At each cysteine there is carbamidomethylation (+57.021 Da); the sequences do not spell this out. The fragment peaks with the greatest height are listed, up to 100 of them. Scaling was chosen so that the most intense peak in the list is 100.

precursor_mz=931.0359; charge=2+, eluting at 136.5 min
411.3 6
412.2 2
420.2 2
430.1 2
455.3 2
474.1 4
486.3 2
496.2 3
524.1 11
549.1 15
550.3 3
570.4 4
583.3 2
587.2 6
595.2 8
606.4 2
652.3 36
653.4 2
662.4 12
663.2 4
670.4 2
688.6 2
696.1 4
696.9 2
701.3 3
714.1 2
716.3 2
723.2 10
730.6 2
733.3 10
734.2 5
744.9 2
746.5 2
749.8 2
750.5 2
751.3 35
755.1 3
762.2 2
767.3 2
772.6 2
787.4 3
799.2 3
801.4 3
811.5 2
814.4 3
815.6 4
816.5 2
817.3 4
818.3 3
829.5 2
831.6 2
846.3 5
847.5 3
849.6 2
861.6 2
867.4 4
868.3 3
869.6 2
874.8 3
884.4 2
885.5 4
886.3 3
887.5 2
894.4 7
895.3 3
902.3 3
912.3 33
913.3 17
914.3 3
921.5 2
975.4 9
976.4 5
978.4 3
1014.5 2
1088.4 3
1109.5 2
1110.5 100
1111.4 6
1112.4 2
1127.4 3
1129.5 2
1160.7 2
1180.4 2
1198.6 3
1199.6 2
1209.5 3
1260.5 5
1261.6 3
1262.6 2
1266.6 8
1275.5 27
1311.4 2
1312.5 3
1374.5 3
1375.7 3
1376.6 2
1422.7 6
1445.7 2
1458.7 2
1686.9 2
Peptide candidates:
1) [Delta:H(2)C(2)]-VVADIAGVPAQINIAEVR (probable, 90%)
Modifications: an acetaldehyde adduct on the N-terminus | Mass error: +5.6 ppm | Explained intensity: 45% | Backbone bonds with an ion: 10 of 17 | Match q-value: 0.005 | Protein: Small ribosomal subunit protein uS3 (rpsC, P0A7V5)
Assignments:
1110.5 → y(10)
652.3 → b(7)
751.3 → b(8)
524.1 → b(5)
733.3 → b(8)-H2O
723.2 → a(8)
595.2 → b(6)
1266.6 → y(12)
587.2 → y(5)
1111.4 → y(10) iso1
734.2 → b(8)-H2O iso1
474.1 → y(4)
701.3 → y(6)
496.2 → a(5)
1209.5 → y(11)
814.4 → y(7)
1160.7 → b(12)
653.4 → b(7) iso1
1686.9 → b(17)
1458.7 → b(15)

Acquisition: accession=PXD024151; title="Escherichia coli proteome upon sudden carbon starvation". Sample organism: Escherichia coli. Sample details: material: cells. The digest was prepared with trypsin. Measured on LTQ Orbitrap Elite (CID). MS2 resolution: low (0.5 m/z tolerance).